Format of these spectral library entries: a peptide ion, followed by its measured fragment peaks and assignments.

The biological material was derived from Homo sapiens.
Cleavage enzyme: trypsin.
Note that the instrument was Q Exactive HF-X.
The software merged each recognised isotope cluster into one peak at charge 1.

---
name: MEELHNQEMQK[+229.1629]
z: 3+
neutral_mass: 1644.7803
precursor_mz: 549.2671
ms2:
- [101.071, 6, "imm(Q)"]
- [102.055, 6, "imm(E)"]
- [104.053, 31, "imm(M)"]
- [110.071, 36, "imm(H)"]
- [120.081, 13]
- [136.076, 9]
- [140.071, 2]
- [143.082, 4]
- [145.061, 2]
- [153.066, 2]
- [161.092, 2]
- [167.082, 2]
- [170.064, 3]
- [171.076, 6]
- [173.056, 7]
- [173.150, 2]
- [175.119, 7]
- [188.074, 12]
- [188.160, 2]
- [189.087, 2]
- [213.380, 3]
- [221.128, 8]
- [223.155, 2]
- [229.167, 2]
- [230.170, 37, "tag ion"]
- [233.096, 14, "a2"]
- [241.082, 2]
- [242.077, 6]
- [243.109, 2]
- [243.665, 2]
- [248.181, 6]
- [249.123, 7]
- [251.150, 6]
- [252.109, 7]
- [261.091, 9, "b2"]
- [297.119, 4]
- [301.207, 5]
- [307.104, 3]
- [315.130, 3]
- [320.124, 2]
- [325.114, 10]
- [334.186, 3]
- [343.124, 7]
- [362.183, 4, "internal ELH-H2O"]
- [372.151, 2, "internal NQE"]
- [375.272, 5]
- [376.276, 45, "y1"]
- [380.168, 2, "internal HNQ"]
- [380.193, 6, "internal ELH"]
- [390.133, 3, "b3"]
- [461.237, 2]
- [462.305, 15]
- [463.230, 3]
- [463.308, 22]
- [475.344, 2]
- [486.324, 2, "y2-H2O"]
- [487.307, 12, "y2-NH3"]
- [504.334, 24, "y2"]
- [509.209, 2, "internal HNQE"]
- [509.235, 2, "internal EELH"]
- [521.329, 2]
- [530.305, 3]
- [531.333, 2]
- [535.308, 2]
- [573.337, 3]
- [574.340, 4]
- [591.348, 15]
- [592.351, 21]
- [600.355, 2]
- [605.266, 2]
- [612.281, 2, "a5"]
- [618.369, 4]
- [622.299, 2]
- [623.267, 3]
- [635.375, 17, "y3"]
- [640.275, 2, "b5"]
- [667.364, 4]
- [694.341, 2]
- [722.336, 3]
- [738.417, 9]
- [739.420, 12]
- [751.335, 3]
- [754.317, 3, "b6"]
- [764.418, 7, "y4"]
- [781.432, 2]
- [797.404, 4]
- [868.441, 4]
- [875.453, 3, "y5-NH3"]
- [882.379, 3, "b7"]
- [892.478, 4, "y5"]
- [939.482, 3]
- [940.482, 4]
- [941.483, 13]
- [942.487, 22]
- [989.496, 3, "y6-NH3"]
- [1006.519, 7, "y6"]
- [1011.417, 2, "b8"]
- [1097.606, 100]
- [1126.552, 3, "y7-NH3"]
- [1143.578, 5, "y7"]
ID confidence: confident